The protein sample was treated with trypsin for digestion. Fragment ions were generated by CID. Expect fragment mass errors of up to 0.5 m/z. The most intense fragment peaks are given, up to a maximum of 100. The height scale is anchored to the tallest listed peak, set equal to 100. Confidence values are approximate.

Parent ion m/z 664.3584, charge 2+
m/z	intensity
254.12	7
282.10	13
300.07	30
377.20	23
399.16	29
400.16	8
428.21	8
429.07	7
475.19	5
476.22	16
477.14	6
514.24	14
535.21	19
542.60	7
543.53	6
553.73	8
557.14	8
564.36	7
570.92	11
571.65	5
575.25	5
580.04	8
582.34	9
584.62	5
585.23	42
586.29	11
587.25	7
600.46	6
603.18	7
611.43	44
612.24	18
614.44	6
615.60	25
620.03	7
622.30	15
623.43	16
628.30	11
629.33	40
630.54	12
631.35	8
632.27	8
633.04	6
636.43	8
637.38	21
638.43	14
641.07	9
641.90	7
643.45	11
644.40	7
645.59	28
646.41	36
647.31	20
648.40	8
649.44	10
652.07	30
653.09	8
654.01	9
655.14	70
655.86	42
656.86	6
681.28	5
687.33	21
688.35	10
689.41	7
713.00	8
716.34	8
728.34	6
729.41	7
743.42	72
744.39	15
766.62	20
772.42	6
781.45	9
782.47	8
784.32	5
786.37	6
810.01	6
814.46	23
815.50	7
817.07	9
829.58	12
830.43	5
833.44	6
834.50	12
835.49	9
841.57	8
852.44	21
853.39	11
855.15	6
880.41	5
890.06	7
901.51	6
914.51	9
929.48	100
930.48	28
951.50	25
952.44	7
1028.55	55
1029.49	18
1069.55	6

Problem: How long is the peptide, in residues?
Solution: It contains 13 residues.

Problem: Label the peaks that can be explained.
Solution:
377.20 y3
476.22 y4
575.25 y5
646.41 y6
743.42 y7
814.46 y8
929.48 y9
1028.55 y10
564.36 y11^2+
300.07 b3
399.16 b4
514.24 b5
585.23 b6
852.44 b9
951.50 b10
629.33 y6-NH3
282.10 b3-H2O
834.50 b9-H2O
655.14 precursor-H2O^2+
400.16 b4 M+1
477.14 y4 M+1
586.29 b6 M+1
647.31 y6 M+1
744.39 y7 M+1
815.50 y8 M+1
853.39 b9 M+1
930.48 y9 M+1
952.44 b10 M+1
1029.49 y10 M+1

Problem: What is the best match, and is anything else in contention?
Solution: (ac)-GTVVDAPAVVTEK
P(correct): 99%

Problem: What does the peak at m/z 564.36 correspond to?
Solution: That's y11^2+ at m/z 564.36, in other words the last 11 residues (VVDAPAVVTEK), charge 2+.